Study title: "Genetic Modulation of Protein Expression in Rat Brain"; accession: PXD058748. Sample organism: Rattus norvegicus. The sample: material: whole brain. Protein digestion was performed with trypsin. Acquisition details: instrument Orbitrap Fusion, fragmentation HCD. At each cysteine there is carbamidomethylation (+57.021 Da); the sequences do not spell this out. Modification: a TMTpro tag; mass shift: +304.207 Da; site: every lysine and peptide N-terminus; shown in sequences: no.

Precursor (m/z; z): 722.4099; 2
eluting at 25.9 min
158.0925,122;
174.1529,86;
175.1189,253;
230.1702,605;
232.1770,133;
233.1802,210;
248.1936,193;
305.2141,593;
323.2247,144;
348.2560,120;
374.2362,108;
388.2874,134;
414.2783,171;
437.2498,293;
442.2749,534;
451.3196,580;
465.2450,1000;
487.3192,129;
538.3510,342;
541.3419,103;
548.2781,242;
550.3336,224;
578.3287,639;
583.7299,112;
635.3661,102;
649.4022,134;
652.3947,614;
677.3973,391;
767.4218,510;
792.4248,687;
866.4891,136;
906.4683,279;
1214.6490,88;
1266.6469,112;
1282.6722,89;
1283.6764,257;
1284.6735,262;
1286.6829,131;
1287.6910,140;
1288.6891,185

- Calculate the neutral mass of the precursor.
  1442.805 Da, calculated as (m/z − 1.00728) × 2.

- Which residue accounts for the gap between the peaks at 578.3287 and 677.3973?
  Difference 99.0686, in line with valine (V) (residue mass 99.0684).

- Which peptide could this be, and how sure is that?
  CLVDNSK - 0.99

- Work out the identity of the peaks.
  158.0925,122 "none";
174.1529,86 "none";
175.1189,253 "none";
230.1702,605 "none";
232.1770,133 "none";
233.1802,210 "none";
248.1936,193 "none";
305.2141,593 "intact tag";
323.2247,144 "none";
348.2560,120 "none";
374.2362,108 "none";
388.2874,134 "none";
414.2783,171 "none";
437.2498,293 "a1";
442.2749,534 "none";
451.3196,580 "y1";
465.2450,1000 "b1";
487.3192,129 "none";
538.3510,342 "y2";
541.3419,103 "none";
548.2781,242 "none";
550.3336,224 "a2";
578.3287,639 "b2";
583.7299,112 "none";
635.3661,102 "y3-NH3";
649.4022,134 "a3";
652.3947,614 "y3";
677.3973,391 "b3";
767.4218,510 "y4";
792.4248,687 "b4";
866.4891,136 "y5";
906.4683,279 "b5";
1214.6490,88 "none";
1266.6469,112 "none";
1282.6722,89 "none";
1283.6764,257 "none";
1284.6735,262 "none";
1286.6829,131 "none";
1287.6910,140 "none";
1288.6891,185 "none"